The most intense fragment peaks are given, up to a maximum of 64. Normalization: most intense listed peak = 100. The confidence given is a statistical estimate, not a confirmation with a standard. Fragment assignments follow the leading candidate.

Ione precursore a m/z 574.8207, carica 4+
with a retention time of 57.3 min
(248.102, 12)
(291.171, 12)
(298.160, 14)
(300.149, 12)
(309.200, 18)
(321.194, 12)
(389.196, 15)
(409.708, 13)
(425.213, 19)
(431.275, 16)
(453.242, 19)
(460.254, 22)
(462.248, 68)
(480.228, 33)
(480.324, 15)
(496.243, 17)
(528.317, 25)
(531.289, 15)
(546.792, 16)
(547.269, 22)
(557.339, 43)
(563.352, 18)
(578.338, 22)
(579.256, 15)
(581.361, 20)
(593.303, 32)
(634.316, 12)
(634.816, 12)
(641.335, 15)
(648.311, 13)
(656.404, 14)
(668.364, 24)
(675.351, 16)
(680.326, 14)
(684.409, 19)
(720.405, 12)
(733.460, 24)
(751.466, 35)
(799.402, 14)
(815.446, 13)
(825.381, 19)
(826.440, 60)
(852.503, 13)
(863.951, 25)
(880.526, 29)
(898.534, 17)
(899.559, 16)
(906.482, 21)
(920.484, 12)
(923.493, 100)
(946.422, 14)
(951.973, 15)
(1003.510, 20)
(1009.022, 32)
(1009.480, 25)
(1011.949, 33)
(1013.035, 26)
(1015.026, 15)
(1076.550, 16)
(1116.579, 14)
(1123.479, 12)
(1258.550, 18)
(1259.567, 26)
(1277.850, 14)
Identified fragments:
ion	m/z
y5^2+	291.171
y6 +S	668.364
y8 +SA	826.440
y9 +P	923.493
y9^2+	462.248
b5	581.361
b7 +LG	751.466
b8 +F	898.534
y9-18^2+	453.242
y12-18^2+	634.316
y12-17^2+	634.816
y17-17^2+	906.482
b5-18	563.352
b7-18	733.460
b8-18	880.526
internal-SHIS	425.213
internal-PLLGF	528.317
internal-PSASHI	593.303
Candidate peptides:
1. ELKPLLGFLQSFPSASHISPK, 0.90
Mods: none | Mass error: -3.9 ppm | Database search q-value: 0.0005 | Precursor neutral mass: 2295.254 Da | Order not shown by the fragments: E1-L5, L6-G7, L9-F12, S14-A15, H17-K21

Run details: The biological material was derived from Arabidopsis thaliana. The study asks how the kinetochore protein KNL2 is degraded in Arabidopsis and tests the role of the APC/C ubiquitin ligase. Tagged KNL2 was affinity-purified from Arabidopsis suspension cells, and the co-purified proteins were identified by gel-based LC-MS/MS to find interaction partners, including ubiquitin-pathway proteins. Recorded for this sample: extract: IgG bead affinity purification, in-gel tryptic digest. The proteins had been digested by trypsin. Acquired on maXis.